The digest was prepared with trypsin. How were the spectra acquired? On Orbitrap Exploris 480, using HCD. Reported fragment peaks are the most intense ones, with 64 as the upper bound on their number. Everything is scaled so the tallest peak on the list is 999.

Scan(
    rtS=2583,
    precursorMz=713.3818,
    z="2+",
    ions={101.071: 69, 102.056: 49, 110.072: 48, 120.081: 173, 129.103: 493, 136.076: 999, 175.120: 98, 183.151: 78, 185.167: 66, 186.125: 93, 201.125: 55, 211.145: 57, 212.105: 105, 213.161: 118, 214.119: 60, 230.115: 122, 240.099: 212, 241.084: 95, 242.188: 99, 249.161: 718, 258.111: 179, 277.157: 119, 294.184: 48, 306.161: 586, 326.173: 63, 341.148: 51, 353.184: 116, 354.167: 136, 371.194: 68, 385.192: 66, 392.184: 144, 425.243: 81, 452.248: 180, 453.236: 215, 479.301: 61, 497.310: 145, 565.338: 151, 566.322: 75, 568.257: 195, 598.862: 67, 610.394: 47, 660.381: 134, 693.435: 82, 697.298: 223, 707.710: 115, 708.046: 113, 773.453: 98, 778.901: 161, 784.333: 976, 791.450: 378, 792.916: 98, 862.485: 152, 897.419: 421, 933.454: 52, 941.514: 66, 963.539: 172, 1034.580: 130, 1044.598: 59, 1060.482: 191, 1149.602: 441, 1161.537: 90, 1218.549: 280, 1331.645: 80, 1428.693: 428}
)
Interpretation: YIDATAPWTLFK - near certain, 99%
Modifications: none
Elemental formula: C70H100N14O18
Calculated monoisotopic mass: 1424.7340 Da
Precursor error: +10.5 ppm
Backbone bonds with an ion: 6 of 11
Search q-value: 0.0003
Source protein: Methionine--tRNA ligase (metG, A0A4P6HNU1)
Identified fragments:
120.081	immonium F
129.103	y1-H2O
136.076	immonium Y
249.161	a2
277.157	b2
294.184	y2
385.192	int(PWT)
392.184	b3
791.450	y6
862.485	y7
963.539	y8
1034.580	y9
1149.602	y10
Probably co-isolated: QEIVIKPLGTYLSEFDMR, 3+, precursor 713.72. Ions: y1 175.120, b2 258.111, y2 306.161, b3 371.194, y4 568.257, y5 697.298, y6 784.333, y7 897.419, y8 1060.482, y9 1161.537, y10 1218.549, y11 1331.645, y12 1428.693